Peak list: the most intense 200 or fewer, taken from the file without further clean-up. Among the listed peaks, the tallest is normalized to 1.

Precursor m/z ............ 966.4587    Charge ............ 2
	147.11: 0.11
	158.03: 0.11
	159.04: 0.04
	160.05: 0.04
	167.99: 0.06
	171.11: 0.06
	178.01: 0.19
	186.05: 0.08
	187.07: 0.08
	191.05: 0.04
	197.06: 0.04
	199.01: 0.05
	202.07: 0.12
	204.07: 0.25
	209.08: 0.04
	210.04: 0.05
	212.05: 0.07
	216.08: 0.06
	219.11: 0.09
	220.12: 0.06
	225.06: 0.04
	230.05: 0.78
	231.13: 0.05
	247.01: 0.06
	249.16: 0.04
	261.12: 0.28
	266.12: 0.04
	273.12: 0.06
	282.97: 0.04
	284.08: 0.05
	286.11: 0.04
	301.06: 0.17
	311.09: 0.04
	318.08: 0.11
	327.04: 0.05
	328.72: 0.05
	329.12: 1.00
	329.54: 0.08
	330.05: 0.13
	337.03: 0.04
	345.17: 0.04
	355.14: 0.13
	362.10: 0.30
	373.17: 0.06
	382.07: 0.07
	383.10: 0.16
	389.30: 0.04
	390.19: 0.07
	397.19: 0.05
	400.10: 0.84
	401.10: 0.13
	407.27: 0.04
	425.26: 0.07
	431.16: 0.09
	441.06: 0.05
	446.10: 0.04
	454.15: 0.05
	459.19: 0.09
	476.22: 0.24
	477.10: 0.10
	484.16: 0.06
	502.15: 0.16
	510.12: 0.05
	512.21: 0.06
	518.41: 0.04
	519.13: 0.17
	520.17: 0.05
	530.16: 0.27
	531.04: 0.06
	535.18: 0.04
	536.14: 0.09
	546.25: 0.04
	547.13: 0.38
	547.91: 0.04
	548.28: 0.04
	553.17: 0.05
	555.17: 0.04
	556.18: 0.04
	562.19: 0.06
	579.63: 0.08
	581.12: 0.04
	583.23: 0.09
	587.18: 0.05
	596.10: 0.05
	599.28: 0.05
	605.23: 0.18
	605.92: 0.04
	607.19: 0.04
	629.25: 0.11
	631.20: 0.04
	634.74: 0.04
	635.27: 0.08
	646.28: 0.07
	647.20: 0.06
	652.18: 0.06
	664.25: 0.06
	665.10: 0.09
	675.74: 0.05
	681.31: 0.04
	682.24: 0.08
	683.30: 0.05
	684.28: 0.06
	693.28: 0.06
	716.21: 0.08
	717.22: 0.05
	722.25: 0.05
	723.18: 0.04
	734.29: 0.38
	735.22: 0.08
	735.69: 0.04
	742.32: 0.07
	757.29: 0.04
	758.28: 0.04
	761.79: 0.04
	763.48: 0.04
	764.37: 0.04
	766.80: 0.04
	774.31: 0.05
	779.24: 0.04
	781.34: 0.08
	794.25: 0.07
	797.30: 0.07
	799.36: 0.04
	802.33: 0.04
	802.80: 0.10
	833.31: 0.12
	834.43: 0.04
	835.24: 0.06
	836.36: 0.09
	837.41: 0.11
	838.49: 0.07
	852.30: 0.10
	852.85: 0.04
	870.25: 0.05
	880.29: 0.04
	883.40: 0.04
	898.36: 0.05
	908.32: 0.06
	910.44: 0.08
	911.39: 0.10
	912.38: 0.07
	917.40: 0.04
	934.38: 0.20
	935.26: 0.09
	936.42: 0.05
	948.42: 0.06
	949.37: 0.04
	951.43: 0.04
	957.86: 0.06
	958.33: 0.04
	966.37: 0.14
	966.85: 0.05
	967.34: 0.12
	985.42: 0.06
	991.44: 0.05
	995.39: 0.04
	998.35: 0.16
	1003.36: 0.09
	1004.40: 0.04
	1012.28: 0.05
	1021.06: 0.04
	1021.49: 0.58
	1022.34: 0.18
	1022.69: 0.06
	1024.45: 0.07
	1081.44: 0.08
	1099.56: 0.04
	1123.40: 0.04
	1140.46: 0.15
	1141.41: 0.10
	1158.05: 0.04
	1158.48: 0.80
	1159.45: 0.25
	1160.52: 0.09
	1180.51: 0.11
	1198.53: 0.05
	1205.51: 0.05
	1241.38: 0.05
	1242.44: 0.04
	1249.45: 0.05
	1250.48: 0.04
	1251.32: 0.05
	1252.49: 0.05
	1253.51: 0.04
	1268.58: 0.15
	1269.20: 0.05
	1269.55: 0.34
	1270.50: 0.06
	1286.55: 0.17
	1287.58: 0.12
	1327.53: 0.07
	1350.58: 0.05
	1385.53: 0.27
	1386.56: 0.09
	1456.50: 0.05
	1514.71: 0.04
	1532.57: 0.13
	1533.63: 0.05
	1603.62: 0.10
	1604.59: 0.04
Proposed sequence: (+57.02)-GDVAFVQHSTVEENTGGK - uncertain, 60%; or GD(+57.02)VAFVQHSTVEENTGGK - outside chance, 15%
Neutral mass: 1930.903 Da
Assigned peaks, taking the likeliest candidate: 147.11: y1, 186.05: y2-H2O, 202.07: a2, 204.07: y2, 212.05: b2-H2O, 230.05: b2, 261.12: y3, 301.06: a3, 311.09: b3-H2O, 329.12: b3, 345.17: y4-NH3, 362.10: y4, 382.07: b4-H2O, 400.10: b4, 401.10: b4 isotope, 459.19: y5-NH3, 476.22: y5, 477.10: y5 isotope, 519.13: a5, 547.13: b5, 579.63: y11^2+, 605.23: y6, 629.25: b6-NH3, 646.28: b6, 734.29: y7, 735.22: y7 isotope, 757.29: b7-NH3, 774.31: b7, 833.31: y8, 834.43: y8 isotope, 836.36: b15^2+, 883.40: a8, 911.39: b8, 912.38: b8 isotope, 917.40: y9-NH3, 934.38: y9, 935.26: y9 isotope, 998.35: b9, 1021.49: y10, 1022.34: y10 isotope, 1081.44: b10-H2O, 1099.56: b10, 1140.46: y11-H2O, 1141.41: y11-H2O isotope, 1158.48: y11, 1159.45: y11 isotope, 1180.51: b11-H2O, 1198.53: b11, 1268.58: y12-H2O, 1269.55: y12-NH3, 1270.50: y12-NH3 isotope, 1286.55: y12, 1287.58: y12 isotope, 1327.53: b12, 1385.53: y13, 1386.56: y13 isotope, 1514.71: y14-H2O, 1532.57: y14, 1533.63: y14 isotope, 1603.62: y15, 1604.59: y15 isotope

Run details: The digestion used trypsin. Fragmentation technique: HCD. Fragment masses are of low resolution, good to about 0.5 m/z.